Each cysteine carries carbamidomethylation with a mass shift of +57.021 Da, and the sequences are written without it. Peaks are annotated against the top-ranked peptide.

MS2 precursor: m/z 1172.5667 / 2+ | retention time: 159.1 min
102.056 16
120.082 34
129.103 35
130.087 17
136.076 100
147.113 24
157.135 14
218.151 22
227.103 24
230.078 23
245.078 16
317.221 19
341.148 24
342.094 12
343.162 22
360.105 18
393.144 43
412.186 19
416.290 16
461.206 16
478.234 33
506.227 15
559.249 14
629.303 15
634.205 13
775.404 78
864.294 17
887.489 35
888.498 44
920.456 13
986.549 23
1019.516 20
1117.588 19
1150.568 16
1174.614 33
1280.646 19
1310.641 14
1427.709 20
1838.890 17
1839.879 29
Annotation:
| m/z | ion |
|---|---|
| 136.08 | imm(Y) |
| 393.14 | b3 |
| 887.49 | y9 |
| 129.10 | y1-H2O |
| 120.08 | imm(F) |
| 478.23 | a4 |
| 1839.88 | y17 iso1 |
| 341.15 | int. PEN |
| 147.11 | y1 |
| 227.10 | int. PE |
| 986.55 | y10 |
| 230.08 | int. DN |
| 343.16 | int. DNL |
| 218.15 | y2 |
| 1427.71 | y13 |
| 1280.65 | y12 |
| 1117.59 | y11 |
| 412.19 | int. PENA |
| 317.22 | y3 |
| 130.09 | y1-NH3 |
| 1838.89 | y17 |
| 102.06 | imm(E) |
| 416.29 | y4 |
| 245.08 | int. ED |
| 506.23 | b4 |
| 559.25 | int. PENAF |
What it could be:
#1 YDNLPENAFYMVGGIEDVVAK (prob. 99%)
Modified residues: none | Chemical formula: C106H158N24O34S | Monoisotopic mass: 2343.1093 Da | Precursor mass error: +4.1 ppm | Bond coverage: 11 of 20 | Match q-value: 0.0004 | From protein: ATP synthase subunit beta (ATP2, A0A1D8PKZ9) | Residues: 475-495 | Observed mass: 2343.119 Da | Residues whose order the peaks leave open: Y1-N3, P5-A8, G13-D17

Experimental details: Sample from Candida albicans. Conditions of this sample: material: isolated mitochondria; extract: FASP trypsin digest. The peptides result from digestion with trypsin. Instrument: LTQ Orbitrap Elite; fragmentation: HCD.